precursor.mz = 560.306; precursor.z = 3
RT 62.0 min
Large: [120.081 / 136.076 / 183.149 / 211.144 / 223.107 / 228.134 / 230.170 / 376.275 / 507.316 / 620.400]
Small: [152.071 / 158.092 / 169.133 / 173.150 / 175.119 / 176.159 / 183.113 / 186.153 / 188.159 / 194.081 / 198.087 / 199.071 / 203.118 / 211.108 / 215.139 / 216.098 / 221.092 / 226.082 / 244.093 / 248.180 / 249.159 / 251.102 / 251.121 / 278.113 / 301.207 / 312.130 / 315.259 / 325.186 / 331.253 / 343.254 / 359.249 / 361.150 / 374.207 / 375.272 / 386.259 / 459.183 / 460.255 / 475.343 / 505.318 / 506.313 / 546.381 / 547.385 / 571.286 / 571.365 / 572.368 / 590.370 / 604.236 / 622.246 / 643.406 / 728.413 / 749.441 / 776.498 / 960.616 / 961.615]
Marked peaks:
m/z 376.275: y1
m/z 507.316: y2
m/z 620.400: y3
m/z 749.441: y4
m/z 228.134: b2
m/z 325.186: b3
m/z 359.249: y1-NH3
m/z 211.108: b2-NH3
m/z 198.087: internal GGT-H2O
m/z 216.098: internal GGT
m/z 278.113: internal YGG
m/z 374.207: internal PIY
m/z 136.076: imm(Y)
m/z 230.170: tag ion
Best match: VQPIYGGTNEIMK(+229.16)
Estimated probability: 99%
Modifications: a TMT 6/10/11-plex tag on K13 | Calculated monoisotopic mass: 1677.8963 Da | Protein match: Long-chain specific acyl-CoA dehydrogenase, mitochondrial (Acadl, P51174) | Organism: Mus musculus | Observed mass: 1677.896 Da

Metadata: Sample from Mus musculus. Conditions of this sample: material: liver. Digested with trypsin. Note that the instrument was Q Exactive HF.